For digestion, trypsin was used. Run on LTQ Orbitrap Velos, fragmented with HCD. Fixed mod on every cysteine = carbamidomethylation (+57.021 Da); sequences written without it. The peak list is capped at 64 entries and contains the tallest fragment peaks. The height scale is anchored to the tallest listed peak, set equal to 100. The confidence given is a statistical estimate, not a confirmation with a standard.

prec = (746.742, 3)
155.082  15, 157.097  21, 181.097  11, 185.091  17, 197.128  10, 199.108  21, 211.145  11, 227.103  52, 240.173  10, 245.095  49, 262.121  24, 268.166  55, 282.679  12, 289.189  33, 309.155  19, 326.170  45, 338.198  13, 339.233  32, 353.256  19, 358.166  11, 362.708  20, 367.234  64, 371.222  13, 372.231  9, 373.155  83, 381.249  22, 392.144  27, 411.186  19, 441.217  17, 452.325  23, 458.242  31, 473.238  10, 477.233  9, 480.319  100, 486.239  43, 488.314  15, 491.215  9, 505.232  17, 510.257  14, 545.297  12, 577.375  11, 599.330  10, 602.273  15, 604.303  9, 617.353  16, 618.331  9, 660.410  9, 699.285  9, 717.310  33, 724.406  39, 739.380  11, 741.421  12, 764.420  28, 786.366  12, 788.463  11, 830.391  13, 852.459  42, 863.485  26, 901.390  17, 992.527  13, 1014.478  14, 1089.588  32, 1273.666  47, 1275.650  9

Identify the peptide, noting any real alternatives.
IPGIVPM[Oxidation]QIPSPEVFEDLIK, 0.99

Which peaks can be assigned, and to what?
b2: 211.145
a3: 240.173
b3: 268.166
internal PEV: 326.170
a4: 353.256
internal PGIV: 367.234
internal PM[Oxidation]Q: 373.155
b4: 381.249
internal FED: 392.144
internal PSPE: 411.186
a5: 452.325
internal PEVF: 473.238
b5: 480.319
internal PM[Oxidation]QI: 486.239
y4: 488.314
internal VFED: 491.215
internal EVFE: 505.232
internal PSPEV: 510.257
y9^2: 545.297
b6: 577.375
y5-H2O: 599.330
y5: 617.353
b7-CH4SO: 660.410
internal PEVFED: 717.310
b7: 724.406
y6: 764.420
b8-CH4SO: 788.463
b8: 852.459
y7: 863.485
y8: 992.527
y9: 1089.588
y11: 1273.666

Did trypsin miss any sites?
None present.

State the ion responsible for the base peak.
The ion b5 accounts for m/z 480.319: the first 5 residues (IPGIV), charge 1+.

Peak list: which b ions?
b2, b3, b4, b5, b6, b7 and b8.

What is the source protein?
Retinol-binding protein 3 (Rbp3, P49194), residues 1009 to 1028.